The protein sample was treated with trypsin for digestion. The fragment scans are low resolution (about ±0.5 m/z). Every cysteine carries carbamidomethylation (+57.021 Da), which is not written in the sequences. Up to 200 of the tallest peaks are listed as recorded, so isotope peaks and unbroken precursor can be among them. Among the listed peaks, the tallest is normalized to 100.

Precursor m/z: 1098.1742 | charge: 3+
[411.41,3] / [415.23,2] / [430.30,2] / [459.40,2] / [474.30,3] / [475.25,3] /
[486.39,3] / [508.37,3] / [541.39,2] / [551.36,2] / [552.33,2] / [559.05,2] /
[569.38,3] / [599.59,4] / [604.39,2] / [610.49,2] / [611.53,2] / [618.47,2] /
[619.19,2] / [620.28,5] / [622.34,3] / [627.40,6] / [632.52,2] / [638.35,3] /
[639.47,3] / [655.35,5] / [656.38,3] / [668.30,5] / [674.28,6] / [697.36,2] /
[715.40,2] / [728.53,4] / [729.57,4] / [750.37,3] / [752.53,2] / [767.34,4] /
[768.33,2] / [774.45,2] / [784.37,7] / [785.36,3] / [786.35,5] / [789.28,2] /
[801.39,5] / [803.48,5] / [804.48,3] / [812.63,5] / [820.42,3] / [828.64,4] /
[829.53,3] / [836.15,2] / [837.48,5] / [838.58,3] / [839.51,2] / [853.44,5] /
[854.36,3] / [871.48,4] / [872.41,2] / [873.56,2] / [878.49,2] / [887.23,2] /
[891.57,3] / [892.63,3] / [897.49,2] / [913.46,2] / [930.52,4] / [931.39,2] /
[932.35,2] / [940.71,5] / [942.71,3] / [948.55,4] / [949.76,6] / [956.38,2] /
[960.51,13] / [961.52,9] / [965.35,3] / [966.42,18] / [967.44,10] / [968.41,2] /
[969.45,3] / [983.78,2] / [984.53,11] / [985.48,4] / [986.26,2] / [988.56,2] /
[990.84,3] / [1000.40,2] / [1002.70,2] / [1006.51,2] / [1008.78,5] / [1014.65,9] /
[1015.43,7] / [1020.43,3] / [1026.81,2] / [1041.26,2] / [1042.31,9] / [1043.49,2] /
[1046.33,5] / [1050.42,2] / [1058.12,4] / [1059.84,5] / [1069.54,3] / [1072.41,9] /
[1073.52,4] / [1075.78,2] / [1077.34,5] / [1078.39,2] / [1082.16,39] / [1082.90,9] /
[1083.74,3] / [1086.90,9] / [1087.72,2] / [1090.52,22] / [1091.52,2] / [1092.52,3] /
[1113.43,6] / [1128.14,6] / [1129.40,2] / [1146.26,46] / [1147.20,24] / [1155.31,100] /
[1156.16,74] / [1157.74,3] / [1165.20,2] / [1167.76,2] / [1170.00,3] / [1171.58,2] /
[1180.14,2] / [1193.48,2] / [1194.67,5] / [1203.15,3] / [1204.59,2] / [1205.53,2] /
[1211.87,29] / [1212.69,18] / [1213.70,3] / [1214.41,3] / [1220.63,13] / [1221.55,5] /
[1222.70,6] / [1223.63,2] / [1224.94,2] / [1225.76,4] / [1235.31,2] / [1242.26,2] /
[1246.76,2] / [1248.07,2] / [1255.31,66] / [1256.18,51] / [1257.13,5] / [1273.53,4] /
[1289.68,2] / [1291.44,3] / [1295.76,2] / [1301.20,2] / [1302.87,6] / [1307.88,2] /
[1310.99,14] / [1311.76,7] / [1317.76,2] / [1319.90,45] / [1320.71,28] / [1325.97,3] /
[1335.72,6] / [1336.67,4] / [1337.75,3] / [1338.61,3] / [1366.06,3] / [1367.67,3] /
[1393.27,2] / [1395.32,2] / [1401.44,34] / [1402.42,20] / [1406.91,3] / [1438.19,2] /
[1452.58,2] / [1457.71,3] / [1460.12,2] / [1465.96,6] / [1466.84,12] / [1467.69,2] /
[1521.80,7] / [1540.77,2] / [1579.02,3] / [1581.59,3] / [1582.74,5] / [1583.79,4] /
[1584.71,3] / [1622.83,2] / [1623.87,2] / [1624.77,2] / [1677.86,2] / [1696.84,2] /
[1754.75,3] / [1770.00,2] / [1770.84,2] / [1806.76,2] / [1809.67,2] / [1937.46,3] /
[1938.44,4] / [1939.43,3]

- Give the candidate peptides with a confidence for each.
  FSQEYESIEPGQQFTWDQSNYEINKPK
Probability correct: 0.99

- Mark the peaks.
  1155.31 = y19^2+, 1255.31 = y21^2+, 1146.26 = y19-18^2+, 1319.90 = y22^2+, 1401.44 = y23^2+, 1211.87 = y20^2+, 1090.52 = y18^2+, 966.42 = b8-18, 1310.99 = y22-18^2+ or y22-17^2+, 1220.63 = y10, 984.53 = b8, 1042.31 = y17^2+, 1521.80 = y12, 784.37 = b6, 1335.72 = y11, 1113.43 = b9, 1221.55 = y10 isotope, 655.35 = b5, 871.48 = b7, 728.53 = y6, 985.48 = b8 isotope, 1336.67 = y11 isotope, 486.39 = y4, 891.57 = y7, 785.36 = b6 isotope, 872.41 = b7 isotope